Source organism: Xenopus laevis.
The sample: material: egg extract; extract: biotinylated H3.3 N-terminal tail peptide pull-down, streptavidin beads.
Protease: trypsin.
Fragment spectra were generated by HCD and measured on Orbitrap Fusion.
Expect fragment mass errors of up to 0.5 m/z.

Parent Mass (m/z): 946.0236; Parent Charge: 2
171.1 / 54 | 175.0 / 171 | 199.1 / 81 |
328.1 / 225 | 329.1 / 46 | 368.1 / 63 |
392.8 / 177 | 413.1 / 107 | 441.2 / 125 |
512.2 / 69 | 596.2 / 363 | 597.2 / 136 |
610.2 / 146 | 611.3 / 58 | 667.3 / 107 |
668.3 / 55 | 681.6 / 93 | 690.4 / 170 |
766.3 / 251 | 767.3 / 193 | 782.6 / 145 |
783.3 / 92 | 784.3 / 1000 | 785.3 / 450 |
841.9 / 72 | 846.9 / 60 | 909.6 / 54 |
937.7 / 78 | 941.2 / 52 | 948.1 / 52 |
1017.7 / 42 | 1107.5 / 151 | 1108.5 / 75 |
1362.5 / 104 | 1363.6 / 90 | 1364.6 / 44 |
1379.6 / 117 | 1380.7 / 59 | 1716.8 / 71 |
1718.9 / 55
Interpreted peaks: a2 at 171.1, y1 at 175.0, b2 at 199.1, b3 at 328.1, a4 at 413.1, b4 at 441.2, b5 at 512.2, y12-H2O(2+) at 681.6, y12(2+) at 690.4, y6-H2O at 766.3, y14(2+) at 782.6, y6 at 784.3, y6 isotope at 785.3, y15(2+) at 846.9, p-NH3(2+) at 937.7, b11 at 1107.5, b11 isotope at 1108.5, y12 at 1379.6, y12 isotope at 1380.7, b16 at 1716.8
Interpretation: VVEIAPAAQLDPQLRDR
Confidence in the match: high, 90%
Modified residues: none | Chemical formula: C82H139N25O26 | Precursor mass error: +0.2 ppm | Share of listed intensity explained: 64% | Bonds covered: 6 of 16 | From protein: Pyruvate carboxylase (LOC108715122, A0A1L8GCZ4) | Protein positions: 274-290 | Neutral mass: 1890.033 Da | Order not fixed by the main ion series: P6-D11, P12-D16